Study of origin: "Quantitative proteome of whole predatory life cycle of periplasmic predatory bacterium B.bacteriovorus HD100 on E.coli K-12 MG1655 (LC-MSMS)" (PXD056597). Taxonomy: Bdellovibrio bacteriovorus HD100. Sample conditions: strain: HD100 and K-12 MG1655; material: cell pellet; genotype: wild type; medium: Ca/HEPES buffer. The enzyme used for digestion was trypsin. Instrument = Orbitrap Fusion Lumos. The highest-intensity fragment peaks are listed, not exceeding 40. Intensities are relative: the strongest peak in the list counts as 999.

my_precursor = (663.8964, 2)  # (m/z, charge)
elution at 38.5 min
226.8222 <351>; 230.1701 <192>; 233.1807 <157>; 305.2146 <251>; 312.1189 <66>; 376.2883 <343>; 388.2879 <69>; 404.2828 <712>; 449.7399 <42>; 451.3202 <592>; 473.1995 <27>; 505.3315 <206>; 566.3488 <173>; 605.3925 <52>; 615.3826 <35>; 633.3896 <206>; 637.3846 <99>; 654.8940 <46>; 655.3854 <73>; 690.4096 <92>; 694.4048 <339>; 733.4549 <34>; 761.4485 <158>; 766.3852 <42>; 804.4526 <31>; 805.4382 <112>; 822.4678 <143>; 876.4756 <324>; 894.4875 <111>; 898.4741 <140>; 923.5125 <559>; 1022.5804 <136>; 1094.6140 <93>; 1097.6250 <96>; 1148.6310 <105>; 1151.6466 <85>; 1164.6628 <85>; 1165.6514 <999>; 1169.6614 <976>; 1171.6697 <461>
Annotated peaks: y1 +K[+304.2071] (451.3202), y2 +D (566.3488), y3 +A (637.3846), y4 +G (694.4048), y5 +Q (822.4678), y6 +T (923.5125), b1 +[+304.2071]-V (404.2828), b2 +T (505.3315), b3 +Q (633.3896), b4 +G (690.4096), b5 +A (761.4485), b6 +D (876.4756), y5-H2O (804.4526), y5-NH3 (805.4382), b3-H2O (615.3826), a1 (376.2883), a3 (605.3925), a5 (733.4549), precursor-H2O++ (654.8940), precursor-NH3++ (655.3854), whole tag (305.2146)
Match: [+304.2071]-VTQGADK[+304.2071] [99%]
Precursor error: -1.3 ppm
Share of listed intensity explained: 52%
Bond coverage: 6 of 6
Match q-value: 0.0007
From protein: tRNA (guanosine(18)-2'-O)-methyltransferase (spoU, Q6MNP1)
Species: Bdellovibrio bacteriovorus
Measured neutral mass: 1325.778 Da